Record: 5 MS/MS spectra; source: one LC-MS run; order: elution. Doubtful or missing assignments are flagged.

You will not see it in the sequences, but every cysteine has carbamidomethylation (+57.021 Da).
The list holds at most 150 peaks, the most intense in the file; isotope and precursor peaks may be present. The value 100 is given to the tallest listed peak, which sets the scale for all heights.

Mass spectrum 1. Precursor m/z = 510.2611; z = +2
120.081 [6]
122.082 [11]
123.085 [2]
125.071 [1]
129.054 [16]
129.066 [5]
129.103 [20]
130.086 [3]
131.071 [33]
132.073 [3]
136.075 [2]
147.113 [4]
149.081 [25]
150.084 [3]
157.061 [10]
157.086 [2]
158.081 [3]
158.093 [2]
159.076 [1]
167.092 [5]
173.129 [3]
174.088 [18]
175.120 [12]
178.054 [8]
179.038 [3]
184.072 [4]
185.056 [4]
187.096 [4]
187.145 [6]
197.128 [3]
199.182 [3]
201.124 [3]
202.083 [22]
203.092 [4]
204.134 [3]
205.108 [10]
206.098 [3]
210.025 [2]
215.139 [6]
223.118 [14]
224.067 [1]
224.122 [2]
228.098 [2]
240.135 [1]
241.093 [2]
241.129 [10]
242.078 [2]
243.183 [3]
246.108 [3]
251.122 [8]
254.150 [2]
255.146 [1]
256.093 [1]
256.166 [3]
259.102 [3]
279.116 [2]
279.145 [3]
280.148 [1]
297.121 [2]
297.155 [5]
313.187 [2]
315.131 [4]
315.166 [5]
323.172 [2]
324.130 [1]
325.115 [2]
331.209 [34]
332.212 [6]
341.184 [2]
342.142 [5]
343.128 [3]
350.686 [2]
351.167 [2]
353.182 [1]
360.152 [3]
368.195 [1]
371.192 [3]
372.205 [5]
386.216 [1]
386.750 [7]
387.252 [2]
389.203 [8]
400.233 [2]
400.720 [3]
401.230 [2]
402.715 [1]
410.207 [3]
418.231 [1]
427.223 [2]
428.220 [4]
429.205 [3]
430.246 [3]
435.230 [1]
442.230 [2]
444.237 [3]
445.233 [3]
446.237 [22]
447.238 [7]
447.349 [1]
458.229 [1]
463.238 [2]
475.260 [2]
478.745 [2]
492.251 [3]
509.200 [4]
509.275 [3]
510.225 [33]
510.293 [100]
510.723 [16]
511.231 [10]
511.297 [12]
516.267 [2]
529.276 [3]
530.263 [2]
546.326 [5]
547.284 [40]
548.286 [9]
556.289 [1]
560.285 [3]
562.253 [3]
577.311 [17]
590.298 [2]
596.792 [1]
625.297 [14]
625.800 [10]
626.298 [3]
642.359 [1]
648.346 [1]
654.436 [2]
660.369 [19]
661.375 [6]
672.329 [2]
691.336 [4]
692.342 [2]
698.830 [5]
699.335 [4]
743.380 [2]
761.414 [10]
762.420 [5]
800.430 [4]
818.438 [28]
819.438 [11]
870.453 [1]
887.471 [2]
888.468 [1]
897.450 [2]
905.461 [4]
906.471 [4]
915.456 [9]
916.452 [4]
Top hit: NSGTEKSPLS, long shot
Matched peaks:
660.369,y6
761.414,y7 +T
818.438,y8 +G
905.461,y9 +S
202.083,b2 +NS
259.102,b3 +G
360.152,b4 +T
201.124,y2-H2O
642.359,y6-H2O
743.380,y7-H2O
372.205,y7-H2O++
800.430,y8-H2O
400.720,y8-H2O++
444.237,y9-H2O++
184.072,b2-H2O
185.056,b2-NH3
241.093,b3-H2O
242.078,b3-NH3
342.142,b4-H2O
343.128,b4-NH3
897.450,b9-NH3
174.088,a2
228.098,internal-SGT-H2O
246.108,internal-SGT
313.187,internal-KSP
442.230,internal-EKSP
661.375,y6 iso1
762.420,y7 iso1
819.438,y8 iso1
906.471,y9 iso1

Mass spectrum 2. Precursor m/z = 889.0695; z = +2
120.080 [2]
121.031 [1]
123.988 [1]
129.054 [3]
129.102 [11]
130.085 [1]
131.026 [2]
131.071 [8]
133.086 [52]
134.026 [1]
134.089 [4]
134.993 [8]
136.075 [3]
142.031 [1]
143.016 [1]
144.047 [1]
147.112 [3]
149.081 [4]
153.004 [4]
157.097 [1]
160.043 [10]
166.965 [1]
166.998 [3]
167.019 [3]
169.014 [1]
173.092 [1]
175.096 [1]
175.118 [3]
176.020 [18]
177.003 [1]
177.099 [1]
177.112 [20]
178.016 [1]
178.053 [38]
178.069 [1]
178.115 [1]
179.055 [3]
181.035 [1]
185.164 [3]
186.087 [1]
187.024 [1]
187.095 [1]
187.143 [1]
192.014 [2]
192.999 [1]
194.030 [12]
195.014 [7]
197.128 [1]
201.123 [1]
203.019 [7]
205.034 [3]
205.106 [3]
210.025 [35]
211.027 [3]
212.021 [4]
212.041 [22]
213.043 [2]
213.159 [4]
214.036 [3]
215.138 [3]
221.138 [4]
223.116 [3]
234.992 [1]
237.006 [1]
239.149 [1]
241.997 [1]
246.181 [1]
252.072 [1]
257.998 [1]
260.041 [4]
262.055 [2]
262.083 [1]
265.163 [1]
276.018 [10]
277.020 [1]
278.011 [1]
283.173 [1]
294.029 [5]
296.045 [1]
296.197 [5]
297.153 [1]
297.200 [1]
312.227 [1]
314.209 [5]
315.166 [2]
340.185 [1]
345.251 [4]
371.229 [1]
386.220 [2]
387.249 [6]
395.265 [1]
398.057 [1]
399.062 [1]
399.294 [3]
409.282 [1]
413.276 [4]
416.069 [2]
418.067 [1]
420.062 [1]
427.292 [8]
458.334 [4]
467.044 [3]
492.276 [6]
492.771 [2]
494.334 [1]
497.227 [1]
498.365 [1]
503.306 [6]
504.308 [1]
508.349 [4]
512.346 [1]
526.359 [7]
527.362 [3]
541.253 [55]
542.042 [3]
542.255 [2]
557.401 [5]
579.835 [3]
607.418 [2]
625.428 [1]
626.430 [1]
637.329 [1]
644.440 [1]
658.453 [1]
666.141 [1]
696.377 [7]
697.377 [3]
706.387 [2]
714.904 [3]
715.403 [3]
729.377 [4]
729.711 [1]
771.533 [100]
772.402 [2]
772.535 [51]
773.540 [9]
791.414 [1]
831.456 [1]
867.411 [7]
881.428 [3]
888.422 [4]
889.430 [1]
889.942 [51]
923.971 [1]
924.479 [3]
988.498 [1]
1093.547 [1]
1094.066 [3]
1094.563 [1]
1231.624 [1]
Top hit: unassigned

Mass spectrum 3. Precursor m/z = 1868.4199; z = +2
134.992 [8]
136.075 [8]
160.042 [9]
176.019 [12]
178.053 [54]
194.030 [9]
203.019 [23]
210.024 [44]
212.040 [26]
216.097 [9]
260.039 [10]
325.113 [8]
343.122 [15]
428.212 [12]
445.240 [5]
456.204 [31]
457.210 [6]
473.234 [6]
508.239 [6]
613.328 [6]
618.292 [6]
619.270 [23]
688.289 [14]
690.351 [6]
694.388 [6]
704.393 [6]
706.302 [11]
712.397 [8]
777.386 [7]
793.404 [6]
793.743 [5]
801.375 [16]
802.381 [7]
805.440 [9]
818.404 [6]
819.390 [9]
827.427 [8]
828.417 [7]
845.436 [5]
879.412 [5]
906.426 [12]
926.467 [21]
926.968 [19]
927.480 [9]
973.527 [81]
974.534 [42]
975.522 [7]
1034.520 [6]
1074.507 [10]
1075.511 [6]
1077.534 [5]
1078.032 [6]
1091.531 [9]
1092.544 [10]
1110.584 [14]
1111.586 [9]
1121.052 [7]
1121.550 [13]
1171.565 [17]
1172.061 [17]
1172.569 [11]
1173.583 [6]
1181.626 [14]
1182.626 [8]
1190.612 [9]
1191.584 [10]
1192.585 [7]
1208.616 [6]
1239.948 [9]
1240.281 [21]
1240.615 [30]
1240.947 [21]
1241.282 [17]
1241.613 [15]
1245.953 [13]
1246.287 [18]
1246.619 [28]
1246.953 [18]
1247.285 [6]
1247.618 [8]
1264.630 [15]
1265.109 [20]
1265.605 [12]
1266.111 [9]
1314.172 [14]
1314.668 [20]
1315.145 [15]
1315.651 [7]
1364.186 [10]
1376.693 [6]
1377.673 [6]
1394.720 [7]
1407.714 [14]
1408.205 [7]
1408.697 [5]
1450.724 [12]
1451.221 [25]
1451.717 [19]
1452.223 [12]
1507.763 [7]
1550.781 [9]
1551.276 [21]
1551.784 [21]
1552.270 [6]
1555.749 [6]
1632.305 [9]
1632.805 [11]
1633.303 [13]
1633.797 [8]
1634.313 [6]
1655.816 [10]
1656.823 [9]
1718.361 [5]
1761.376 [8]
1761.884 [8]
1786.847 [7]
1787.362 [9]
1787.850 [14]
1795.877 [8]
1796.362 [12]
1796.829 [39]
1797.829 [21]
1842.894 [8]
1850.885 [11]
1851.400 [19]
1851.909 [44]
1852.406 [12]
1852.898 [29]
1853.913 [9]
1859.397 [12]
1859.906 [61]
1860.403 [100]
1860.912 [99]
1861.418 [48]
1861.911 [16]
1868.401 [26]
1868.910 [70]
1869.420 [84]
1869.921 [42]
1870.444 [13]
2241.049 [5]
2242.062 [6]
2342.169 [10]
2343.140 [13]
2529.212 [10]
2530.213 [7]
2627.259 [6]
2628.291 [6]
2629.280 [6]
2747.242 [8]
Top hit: QSSGLYSLSSVVSVTSSSQPVTCNVAHPATNTKVDK, very likely
PTMs: only the fixed ones; Elemental formula: C157H259N45O58S; Explained intensity: 47%; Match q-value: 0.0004
Matched peaks:
704.393,y6
805.440,y7 +T
973.527,y9 +PA
1110.584,y10 +H
1181.626,y11 +A
1655.816,y15
1077.534,y20++
2241.049,y21 +S
1121.052,y21++
2342.169,y22 +T
1171.565,y22++
1264.630,y24++ +SV
2627.259,y25 +V
1314.172,y25++
1450.724,y28++ +SSV
1550.781,y30++ +SL
1632.305,y31++ +Y
216.097,b2 +QS
473.234,b5 +SGL
1208.616,b12
1394.720,b14 +SV
1795.877,y35-NH3++
343.122,b4-NH3
456.204,b5-NH3
618.292,b6-H2O
619.270,b6-NH3
706.302,b7-NH3
818.404,b8-H2O
819.390,b8-NH3
906.426,b9-NH3
1091.531,b11-H2O
1190.612,b12-H2O
1191.584,b12-NH3
1376.693,b14-H2O
1377.673,b14-NH3
1786.847,b35-NH3++
445.240,a5
1859.397,prec-H2O++
1859.906,prec-NH3++
613.328,internal-PATNTK
136.075,Y immonium
457.210,b5-NH3 iso1
974.534,y9 iso1
1078.032,y20++ iso1
1092.544,b11-H2O iso1
1111.586,y10 iso1
1121.550,y21++ iso1
1172.061,y22++ iso1
1172.569,y22++ iso2
1182.626,y11 iso1
1192.585,b12-NH3 iso1
1314.668,y25++ iso1
1451.221,y28++ iso1
1451.717,y28++ iso2
1452.223,y28++ iso3
1551.276,y30++ iso1
1551.784,y30++ iso2
1632.805,y31++ iso1
1633.303,y31++ iso2
1633.797,y31++ iso3
1656.823,y15 iso1
1787.362,b35-NH3++ iso1
1787.850,b35-NH3++ iso2
1860.403,prec-NH3++ iso1
1860.912,prec-NH3++ iso2
1861.418,prec-NH3++ iso3
2242.062,y21 iso1

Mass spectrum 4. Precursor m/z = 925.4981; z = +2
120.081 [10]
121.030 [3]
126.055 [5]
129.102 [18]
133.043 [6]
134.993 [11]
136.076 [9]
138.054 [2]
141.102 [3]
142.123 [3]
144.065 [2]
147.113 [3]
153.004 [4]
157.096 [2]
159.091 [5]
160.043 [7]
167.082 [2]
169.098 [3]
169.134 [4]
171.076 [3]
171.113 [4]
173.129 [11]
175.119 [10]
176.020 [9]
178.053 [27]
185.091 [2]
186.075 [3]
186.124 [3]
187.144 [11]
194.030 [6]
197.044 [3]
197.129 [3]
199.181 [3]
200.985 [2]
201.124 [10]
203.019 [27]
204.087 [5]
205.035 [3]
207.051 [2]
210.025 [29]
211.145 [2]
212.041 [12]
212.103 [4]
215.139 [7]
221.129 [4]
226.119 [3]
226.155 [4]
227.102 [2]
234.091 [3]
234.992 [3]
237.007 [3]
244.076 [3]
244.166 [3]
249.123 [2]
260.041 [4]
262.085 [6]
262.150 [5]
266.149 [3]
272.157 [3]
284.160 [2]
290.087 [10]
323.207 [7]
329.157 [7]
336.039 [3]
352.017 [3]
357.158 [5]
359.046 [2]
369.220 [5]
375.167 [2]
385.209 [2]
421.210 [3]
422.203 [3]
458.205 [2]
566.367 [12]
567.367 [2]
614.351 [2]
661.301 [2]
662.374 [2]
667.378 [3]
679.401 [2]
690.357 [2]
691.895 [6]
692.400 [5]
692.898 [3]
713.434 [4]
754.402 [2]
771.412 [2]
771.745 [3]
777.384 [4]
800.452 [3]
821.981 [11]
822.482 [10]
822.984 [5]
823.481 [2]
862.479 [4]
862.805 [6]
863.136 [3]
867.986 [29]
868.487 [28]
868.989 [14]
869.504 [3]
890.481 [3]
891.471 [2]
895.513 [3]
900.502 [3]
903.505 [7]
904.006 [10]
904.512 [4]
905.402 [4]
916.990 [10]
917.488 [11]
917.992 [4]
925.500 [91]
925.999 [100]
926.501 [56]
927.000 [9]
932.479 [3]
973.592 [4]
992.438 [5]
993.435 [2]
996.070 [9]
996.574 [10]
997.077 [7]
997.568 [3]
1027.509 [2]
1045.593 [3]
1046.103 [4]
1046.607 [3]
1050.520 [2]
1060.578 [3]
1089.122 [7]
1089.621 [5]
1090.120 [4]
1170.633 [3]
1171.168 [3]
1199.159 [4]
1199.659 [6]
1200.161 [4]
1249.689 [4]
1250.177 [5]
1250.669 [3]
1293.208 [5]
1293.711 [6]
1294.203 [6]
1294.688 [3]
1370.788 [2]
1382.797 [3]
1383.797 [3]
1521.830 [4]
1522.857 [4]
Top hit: no peptide assigned

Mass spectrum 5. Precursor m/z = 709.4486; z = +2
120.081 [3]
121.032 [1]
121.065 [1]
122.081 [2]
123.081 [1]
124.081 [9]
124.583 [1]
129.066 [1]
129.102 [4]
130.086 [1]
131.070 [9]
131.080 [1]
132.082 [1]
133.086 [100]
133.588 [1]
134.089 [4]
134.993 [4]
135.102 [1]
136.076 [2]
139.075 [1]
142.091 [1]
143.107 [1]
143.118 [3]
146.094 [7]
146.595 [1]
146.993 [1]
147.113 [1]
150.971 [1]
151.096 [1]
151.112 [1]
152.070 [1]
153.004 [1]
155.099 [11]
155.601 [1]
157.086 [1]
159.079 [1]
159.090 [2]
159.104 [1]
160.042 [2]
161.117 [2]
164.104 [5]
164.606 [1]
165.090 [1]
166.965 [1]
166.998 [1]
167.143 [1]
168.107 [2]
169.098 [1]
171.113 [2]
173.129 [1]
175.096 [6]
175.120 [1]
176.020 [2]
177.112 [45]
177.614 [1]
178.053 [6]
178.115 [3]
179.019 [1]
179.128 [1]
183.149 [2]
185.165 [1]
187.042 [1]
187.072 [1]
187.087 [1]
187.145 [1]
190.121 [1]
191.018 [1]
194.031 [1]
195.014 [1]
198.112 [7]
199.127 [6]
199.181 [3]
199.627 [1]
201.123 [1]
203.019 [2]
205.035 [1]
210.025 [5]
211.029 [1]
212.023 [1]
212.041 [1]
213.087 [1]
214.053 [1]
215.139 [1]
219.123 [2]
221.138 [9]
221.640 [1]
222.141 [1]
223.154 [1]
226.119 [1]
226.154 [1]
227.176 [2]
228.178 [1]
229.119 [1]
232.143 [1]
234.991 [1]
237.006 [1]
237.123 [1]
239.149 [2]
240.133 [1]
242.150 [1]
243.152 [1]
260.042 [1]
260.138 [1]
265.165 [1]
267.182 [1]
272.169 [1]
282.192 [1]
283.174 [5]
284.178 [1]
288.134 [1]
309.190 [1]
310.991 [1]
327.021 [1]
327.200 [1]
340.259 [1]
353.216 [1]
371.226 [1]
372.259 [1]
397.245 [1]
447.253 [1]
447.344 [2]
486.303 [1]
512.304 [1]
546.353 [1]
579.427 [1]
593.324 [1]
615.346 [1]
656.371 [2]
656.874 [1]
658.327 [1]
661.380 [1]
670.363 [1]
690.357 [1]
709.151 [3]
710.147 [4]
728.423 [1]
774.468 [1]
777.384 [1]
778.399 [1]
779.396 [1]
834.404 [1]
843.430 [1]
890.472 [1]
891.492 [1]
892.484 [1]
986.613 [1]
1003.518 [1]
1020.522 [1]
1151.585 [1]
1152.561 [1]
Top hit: unidentified

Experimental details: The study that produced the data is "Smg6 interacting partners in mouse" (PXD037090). The sample was obtained from Mus musculus. Conditions of this sample: material: testis lysate; treatment: immunoprecipitation with anti-SMG6. Digestion of the proteins employed trypsin. MS2 spectra: HCD, acquired on LTQ Orbitrap Elite.